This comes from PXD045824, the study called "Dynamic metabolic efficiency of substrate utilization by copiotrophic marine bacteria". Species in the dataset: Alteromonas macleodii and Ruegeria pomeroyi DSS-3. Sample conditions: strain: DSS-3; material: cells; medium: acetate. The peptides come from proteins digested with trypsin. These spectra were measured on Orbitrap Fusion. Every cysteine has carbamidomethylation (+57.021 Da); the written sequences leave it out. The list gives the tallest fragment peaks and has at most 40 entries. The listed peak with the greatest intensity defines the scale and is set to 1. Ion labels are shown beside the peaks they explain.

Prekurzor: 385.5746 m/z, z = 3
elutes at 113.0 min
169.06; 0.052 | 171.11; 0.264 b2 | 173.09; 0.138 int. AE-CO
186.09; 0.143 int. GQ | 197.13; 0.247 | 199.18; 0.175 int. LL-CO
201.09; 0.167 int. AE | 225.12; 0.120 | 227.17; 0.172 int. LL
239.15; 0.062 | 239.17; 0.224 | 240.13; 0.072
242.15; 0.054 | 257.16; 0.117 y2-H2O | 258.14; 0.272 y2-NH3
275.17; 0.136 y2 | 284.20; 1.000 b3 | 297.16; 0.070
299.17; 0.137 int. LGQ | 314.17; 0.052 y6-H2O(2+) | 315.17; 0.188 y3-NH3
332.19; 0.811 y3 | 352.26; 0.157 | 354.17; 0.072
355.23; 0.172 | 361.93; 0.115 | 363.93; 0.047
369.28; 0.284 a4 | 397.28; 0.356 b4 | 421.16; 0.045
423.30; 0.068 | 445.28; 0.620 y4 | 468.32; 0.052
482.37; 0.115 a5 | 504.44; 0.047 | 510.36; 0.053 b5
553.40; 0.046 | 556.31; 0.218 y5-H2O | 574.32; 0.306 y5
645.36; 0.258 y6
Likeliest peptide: LGLLLAELGQK
Match confidence: confident
Calculated mass: 1153.7071 Da
Explained intensity: 78%
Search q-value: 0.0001
Residues the ladder does not order: L1-G2, Q10-K11